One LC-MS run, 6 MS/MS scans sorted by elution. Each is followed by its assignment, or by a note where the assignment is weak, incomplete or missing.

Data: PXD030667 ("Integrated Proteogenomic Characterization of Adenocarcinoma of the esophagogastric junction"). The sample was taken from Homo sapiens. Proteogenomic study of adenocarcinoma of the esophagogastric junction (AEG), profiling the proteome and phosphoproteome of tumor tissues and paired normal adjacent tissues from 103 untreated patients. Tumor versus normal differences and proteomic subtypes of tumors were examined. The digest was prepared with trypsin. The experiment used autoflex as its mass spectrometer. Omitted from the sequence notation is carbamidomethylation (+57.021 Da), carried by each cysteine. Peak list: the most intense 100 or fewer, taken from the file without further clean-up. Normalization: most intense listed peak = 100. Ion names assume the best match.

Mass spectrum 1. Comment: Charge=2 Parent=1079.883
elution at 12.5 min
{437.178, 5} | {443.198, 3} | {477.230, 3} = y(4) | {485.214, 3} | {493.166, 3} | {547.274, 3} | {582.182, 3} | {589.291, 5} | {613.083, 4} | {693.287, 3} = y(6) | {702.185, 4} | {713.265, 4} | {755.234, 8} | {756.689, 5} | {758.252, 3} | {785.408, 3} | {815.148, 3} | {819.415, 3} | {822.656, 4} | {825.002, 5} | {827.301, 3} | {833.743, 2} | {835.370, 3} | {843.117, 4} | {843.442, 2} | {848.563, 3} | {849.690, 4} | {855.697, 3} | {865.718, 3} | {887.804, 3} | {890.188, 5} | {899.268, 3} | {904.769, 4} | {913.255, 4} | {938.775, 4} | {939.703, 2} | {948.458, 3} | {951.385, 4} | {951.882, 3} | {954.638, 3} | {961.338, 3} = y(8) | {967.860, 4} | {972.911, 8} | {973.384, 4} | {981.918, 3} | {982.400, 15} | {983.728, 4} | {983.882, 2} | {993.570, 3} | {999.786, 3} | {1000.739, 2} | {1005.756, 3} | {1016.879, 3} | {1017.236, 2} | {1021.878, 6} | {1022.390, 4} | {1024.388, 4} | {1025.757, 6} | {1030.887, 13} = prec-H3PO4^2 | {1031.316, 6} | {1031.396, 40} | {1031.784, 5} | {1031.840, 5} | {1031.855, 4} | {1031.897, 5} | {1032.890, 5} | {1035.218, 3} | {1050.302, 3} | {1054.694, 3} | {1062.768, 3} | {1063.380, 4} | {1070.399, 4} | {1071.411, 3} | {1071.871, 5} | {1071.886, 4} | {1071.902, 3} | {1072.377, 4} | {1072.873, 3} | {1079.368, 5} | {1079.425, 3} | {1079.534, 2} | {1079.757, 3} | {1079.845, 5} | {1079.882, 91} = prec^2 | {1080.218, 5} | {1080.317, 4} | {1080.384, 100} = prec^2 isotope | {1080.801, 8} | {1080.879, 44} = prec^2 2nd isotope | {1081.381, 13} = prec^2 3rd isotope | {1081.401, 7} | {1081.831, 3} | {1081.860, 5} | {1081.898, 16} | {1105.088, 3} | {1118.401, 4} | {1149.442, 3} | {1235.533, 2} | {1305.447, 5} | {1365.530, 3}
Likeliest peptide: KAENSS[Phospho]NEEETS[Phospho]SEGNMR
Assignment confidence: 0.25
Could also be: KAENSSNEEET[Phospho]S[Phospho]SEGNMR [0.20]; KAENS[Phospho]SNEEETS[Phospho]SEGNMR [0.15]; KAENSS[Phospho]NEEET[Phospho]SSEGNMR [0.10]
The site of the modification is ambiguous.
Precursor neutral mass: 2157.751 Da

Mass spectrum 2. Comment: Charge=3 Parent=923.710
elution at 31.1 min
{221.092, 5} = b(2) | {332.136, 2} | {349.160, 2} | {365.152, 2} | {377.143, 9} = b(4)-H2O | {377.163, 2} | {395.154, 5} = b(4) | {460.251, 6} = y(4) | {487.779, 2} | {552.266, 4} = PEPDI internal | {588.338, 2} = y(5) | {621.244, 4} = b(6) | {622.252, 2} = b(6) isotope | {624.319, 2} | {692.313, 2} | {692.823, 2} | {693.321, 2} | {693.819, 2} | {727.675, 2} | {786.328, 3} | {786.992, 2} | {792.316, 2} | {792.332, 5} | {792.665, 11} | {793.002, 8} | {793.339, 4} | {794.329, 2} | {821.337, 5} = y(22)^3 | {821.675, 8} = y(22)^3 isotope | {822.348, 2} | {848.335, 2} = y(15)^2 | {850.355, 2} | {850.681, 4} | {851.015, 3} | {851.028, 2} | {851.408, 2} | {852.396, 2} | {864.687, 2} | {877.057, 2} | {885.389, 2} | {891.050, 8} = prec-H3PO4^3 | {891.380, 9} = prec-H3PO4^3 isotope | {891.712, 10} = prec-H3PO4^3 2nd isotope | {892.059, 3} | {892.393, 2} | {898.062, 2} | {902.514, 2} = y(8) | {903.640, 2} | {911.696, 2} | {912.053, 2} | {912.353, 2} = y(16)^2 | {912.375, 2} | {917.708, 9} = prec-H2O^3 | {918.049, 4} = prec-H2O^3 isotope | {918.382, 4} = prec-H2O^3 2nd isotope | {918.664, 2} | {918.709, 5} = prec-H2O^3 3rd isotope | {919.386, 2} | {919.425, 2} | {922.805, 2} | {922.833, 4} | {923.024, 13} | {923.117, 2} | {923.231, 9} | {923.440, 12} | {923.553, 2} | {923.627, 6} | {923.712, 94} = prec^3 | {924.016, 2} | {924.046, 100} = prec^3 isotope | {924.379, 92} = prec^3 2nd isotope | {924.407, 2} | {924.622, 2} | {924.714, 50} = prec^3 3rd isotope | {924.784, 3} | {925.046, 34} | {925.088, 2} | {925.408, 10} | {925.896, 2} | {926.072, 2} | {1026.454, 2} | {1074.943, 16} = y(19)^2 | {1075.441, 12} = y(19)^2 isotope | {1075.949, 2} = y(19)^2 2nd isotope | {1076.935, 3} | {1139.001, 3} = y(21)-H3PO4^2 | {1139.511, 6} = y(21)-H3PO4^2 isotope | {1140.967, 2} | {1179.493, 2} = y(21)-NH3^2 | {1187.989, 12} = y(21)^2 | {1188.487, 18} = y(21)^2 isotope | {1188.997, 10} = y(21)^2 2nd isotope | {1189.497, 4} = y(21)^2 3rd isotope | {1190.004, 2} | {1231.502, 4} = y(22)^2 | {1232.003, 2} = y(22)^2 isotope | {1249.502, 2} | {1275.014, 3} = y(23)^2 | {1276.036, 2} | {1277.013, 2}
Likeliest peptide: GYSSPEPDIQDSS[Phospho]GS[Phospho]EAQSVKPSTR
Assignment confidence: 0.35
Could also be: GYSSPEPDIQDS[Phospho]SGS[Phospho]EAQSVKPSTR [0.30]; GYSSPEPDIQDS[Phospho]S[Phospho]GSEAQSVKPSTR [0.25]
The site of the modification is ambiguous.
Precursor neutral mass: 2768.108 Da

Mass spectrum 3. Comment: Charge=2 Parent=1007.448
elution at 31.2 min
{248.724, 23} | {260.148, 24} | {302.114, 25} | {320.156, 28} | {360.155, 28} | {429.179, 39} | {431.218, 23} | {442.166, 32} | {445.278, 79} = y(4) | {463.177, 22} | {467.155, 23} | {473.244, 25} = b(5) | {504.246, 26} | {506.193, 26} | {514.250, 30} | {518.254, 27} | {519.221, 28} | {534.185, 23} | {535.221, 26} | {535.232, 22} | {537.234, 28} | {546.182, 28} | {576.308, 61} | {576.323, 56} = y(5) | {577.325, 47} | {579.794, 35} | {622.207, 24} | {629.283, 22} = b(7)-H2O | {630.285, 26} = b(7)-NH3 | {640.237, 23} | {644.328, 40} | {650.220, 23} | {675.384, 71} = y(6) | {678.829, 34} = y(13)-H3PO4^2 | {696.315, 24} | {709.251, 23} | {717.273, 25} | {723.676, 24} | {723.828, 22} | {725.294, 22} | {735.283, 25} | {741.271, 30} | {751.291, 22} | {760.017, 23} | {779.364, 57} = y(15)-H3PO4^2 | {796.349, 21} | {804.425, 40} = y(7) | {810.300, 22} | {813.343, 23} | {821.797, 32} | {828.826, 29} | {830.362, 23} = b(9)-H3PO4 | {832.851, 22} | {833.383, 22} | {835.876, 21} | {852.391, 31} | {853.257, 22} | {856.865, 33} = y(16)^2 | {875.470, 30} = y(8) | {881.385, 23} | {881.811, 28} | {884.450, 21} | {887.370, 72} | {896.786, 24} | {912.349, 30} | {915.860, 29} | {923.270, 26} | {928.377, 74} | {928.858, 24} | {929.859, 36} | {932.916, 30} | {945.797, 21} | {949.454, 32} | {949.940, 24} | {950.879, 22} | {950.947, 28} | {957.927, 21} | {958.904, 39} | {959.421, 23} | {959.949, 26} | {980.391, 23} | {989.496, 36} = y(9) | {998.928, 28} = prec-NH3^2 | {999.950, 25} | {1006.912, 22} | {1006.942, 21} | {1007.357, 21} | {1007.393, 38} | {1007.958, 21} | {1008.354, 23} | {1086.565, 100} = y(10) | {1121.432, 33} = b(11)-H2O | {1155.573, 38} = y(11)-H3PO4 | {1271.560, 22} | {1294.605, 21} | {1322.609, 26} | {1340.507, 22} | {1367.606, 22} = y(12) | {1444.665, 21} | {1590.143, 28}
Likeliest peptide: ITSGNSSNS[Phospho]PNAEVMAVQK
Assignment confidence: 0.80
Could also be: ITSGNS[Phospho]SNSPNAEVMAVQK [0.10]
The site of the modification is ambiguous.
Precursor neutral mass: 2012.881 Da

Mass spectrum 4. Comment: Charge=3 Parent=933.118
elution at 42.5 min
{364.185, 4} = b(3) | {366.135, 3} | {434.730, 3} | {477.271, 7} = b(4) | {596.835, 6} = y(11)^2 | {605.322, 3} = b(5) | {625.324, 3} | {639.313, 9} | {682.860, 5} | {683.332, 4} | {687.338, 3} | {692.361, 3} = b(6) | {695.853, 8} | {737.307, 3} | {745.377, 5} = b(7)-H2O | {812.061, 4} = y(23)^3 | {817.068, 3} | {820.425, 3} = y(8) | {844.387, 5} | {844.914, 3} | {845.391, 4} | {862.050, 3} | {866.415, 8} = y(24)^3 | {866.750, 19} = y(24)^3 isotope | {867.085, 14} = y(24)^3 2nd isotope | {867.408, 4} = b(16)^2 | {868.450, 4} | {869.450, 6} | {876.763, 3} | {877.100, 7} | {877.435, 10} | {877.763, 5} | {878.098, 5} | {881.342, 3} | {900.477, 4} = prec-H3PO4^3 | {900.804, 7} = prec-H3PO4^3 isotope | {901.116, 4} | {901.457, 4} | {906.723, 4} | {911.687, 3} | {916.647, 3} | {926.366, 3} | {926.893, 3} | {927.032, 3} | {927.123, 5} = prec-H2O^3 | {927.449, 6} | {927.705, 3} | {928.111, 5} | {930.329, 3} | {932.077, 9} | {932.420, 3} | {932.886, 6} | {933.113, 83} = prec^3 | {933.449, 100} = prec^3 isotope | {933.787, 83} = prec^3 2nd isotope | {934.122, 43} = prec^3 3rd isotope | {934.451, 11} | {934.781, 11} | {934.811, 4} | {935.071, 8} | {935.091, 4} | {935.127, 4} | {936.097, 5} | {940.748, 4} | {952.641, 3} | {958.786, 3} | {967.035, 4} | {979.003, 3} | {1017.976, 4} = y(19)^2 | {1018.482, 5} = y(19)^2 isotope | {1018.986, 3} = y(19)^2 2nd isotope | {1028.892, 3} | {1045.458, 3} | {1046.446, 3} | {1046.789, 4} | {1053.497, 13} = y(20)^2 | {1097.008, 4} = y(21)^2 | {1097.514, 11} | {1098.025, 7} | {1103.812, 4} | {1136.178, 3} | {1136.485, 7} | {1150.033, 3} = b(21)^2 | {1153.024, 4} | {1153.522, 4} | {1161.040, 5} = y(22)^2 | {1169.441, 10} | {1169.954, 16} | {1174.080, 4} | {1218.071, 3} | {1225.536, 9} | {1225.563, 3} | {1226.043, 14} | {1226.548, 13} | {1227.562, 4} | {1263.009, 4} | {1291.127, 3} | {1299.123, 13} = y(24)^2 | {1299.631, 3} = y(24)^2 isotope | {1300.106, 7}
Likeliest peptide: TVYLQSALS[Phospho]SSTSAEKFPSPHPSPAK
Assignment confidence: 0.30
Could also be: TVYLQSALSS[Phospho]STSAEKFPSPHPSPAK [0.20]; TVYLQSALSSSTS[Phospho]AEKFPSPHPSPAK [0.15]; TVYLQSALSSS[Phospho]TSAEKFPSPHPSPAK [0.10]
The site of the modification is ambiguous.
Precursor neutral mass: 2796.332 Da

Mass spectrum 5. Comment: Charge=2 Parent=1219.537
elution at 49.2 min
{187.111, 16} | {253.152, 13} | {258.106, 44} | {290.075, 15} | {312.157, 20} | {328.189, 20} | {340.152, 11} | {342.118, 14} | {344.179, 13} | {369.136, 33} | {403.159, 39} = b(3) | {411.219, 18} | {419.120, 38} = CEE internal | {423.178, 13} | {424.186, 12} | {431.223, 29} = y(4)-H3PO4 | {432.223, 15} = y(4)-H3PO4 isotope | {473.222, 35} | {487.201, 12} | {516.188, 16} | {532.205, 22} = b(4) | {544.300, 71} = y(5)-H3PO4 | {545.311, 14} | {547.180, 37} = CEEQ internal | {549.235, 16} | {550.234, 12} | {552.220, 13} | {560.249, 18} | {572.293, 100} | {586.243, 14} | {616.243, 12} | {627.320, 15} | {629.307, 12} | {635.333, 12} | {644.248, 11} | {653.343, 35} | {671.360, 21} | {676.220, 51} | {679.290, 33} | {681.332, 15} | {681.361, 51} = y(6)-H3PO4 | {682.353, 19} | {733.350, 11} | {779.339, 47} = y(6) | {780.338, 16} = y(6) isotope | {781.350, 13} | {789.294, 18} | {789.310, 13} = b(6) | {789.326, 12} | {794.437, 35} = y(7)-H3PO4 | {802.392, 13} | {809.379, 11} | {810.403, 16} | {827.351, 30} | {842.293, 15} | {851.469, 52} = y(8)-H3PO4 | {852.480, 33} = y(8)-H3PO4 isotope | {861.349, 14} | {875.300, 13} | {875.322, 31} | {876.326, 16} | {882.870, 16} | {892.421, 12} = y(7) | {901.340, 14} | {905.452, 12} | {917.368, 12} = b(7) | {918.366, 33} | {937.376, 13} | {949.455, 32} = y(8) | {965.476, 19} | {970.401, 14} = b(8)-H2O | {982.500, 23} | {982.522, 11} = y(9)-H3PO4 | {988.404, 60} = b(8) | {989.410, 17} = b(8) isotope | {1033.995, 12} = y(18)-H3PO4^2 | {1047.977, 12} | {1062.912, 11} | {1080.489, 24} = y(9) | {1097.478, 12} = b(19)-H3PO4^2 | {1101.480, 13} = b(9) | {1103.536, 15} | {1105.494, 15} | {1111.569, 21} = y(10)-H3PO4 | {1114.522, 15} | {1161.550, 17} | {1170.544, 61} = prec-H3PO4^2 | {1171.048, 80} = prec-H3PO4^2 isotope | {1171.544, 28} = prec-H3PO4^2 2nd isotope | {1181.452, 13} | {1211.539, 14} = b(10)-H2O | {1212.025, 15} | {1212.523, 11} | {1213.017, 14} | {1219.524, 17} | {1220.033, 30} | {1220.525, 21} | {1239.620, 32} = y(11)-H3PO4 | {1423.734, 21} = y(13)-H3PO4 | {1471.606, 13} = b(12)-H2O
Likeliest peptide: ICEEQEQALQEMGLHLSQS[Phospho]K
Assignment confidence: 0.60
Could also be: ICEEQEQALQEMGLHLS[Phospho]QSK [0.35]
The site of the modification is ambiguous.
Precursor neutral mass: 2437.059 Da

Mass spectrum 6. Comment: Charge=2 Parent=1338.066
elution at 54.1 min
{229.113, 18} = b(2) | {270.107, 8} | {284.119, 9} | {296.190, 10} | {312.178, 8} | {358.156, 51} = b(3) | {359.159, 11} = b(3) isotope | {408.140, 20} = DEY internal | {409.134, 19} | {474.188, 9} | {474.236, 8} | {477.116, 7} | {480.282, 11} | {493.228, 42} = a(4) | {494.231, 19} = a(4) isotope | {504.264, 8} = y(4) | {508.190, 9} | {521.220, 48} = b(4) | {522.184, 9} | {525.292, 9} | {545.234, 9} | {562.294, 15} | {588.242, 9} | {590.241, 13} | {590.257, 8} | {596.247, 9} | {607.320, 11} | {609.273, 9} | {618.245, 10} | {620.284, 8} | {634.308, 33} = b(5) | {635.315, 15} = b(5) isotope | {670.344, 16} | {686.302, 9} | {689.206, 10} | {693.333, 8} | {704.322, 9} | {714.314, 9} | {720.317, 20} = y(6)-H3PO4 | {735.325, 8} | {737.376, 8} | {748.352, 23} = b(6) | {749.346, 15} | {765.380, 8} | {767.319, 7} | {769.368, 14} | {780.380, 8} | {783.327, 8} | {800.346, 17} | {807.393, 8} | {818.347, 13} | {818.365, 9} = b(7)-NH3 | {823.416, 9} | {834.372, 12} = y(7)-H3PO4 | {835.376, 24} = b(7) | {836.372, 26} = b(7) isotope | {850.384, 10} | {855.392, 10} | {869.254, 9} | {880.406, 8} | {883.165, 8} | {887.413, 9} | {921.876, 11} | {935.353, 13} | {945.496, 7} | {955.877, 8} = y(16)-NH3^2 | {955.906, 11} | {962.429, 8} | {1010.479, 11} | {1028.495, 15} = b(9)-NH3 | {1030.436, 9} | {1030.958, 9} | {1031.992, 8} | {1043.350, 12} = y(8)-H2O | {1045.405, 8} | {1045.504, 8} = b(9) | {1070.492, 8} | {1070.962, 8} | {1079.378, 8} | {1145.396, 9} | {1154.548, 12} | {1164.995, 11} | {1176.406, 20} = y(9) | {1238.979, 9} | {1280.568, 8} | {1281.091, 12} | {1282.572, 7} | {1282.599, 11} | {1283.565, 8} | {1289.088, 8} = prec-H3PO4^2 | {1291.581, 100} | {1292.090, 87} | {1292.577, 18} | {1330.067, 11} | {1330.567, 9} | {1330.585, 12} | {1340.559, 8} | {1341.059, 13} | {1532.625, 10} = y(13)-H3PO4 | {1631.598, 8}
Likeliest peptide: LDEYLNSPLPDEIDENS[Phospho]M[Oxidation]EDIK
Assignment confidence: 0.90
Formula: C110H172N25O48PS
Precursor neutral mass: 2674.117 Da